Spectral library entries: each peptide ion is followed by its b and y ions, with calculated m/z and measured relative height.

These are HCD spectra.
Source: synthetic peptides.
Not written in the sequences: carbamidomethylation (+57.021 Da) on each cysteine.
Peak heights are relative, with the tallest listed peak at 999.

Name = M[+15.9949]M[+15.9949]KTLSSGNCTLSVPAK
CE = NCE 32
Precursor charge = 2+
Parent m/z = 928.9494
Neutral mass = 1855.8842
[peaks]
1. [147.113 159] y1
2. [218.150 101] y2
3. [295.078 106] b2
4. [315.203 999] y3
5. [414.271 87] y4
6. [423.173 58] b3
7. [501.303 104] y5
8. [524.221 54] b4
9. [614.387 32] y6
10. [637.305 41] b5
11. [715.435 32] y7
12. [781.914 75] y15^2
13. [811.369 17] b7
14. [982.433 18] b9
15. [1046.530 53] y10
16. [1133.562 79] y11
17. [1220.594 166] y12
18. [1333.678 67] y13
19. [1434.726 92] y14
20. [1443.628 18] b13
21. [1562.821 39] y15

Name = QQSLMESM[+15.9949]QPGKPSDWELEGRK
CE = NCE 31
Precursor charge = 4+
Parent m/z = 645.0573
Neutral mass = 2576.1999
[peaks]
1. [147.113 120] y1
2. [257.124 100] b2
3. [301.685 62] y5^2
4. [360.235 134] y3
5. [459.246 91] y7^2
6. [489.278 181] y4
7. [500.260 103] y13^3
8. [591.958 66] y15^3
9. [602.362 270] y5
10. [608.801 133] y10^2
11. [620.969 214] y16^3
12. [663.983 212] y17^3
13. [701.360 91] y12^2
14. [707.663 322] y18^3
15. [731.405 168] y6
16. [745.358 161] y19^3
17. [749.886 999] y13^2
18. [813.915 84] y14^2
19. [930.949 198] y16^2
20. [995.470 113] y17^2
21. [1216.596 151] y10

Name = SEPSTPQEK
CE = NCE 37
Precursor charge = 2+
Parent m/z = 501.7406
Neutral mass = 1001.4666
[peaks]
1. [147.113 686] y1
2. [217.082 158] b2
3. [276.155 136] y2
4. [393.703 515] y7^2
5. [501.267 999] y4
6. [689.346 506] y6
7. [786.399 519] y7

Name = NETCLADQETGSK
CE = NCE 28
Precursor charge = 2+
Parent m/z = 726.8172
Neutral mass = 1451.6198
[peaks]
1. [147.113 97] y1
2. [244.093 238] b2
3. [291.166 126] y3
4. [345.140 66] b3
5. [392.214 154] y4
6. [521.257 70] y5
7. [554.751 78] y10^2
8. [649.315 218] y6
9. [764.342 537] y7
10. [835.379 999] y8
11. [948.463 550] y9
12. [1108.494 390] y10
13. [1209.542 218] y11

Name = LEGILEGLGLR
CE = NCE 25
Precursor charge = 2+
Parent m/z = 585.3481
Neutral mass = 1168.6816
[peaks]
1. [175.119 35] y1
2. [243.134 628] b2
3. [288.203 22] y2
4. [300.155 409] b3
5. [345.224 132] y3
6. [379.232 34] y7^2
7. [413.239 307] b4
8. [435.774 7] y8^2
9. [458.309 41] y4
10. [464.285 32] y9^2
11. [515.330 383] y5
12. [526.324 78] b5
13. [528.806 67] y10^2
14. [644.373 482] y6
15. [655.366 53] b6
16. [712.388 22] b7
17. [757.457 999] y7
18. [825.472 21] b8
19. [870.541 69] y8
20. [882.493 7] b9
21. [927.562 840] y9
22. [995.577 6] b10
23. [1056.605 82] y10

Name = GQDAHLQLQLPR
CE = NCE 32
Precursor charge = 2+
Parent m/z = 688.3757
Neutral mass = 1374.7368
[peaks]
1. [175.119 630] y1
2. [272.172 283] y2
3. [301.114 232] b3
4. [385.256 217] y3
5. [502.804 509] y8^2
6. [509.210 268] b5
7. [595.836 317] y10^2
8. [622.294 249] b6
9. [626.398 393] y5
10. [750.353 227] b7
11. [754.457 999] y6
12. [863.437 228] b8
13. [867.541 850] y7
14. [1004.600 426] y8
15. [1190.664 203] y10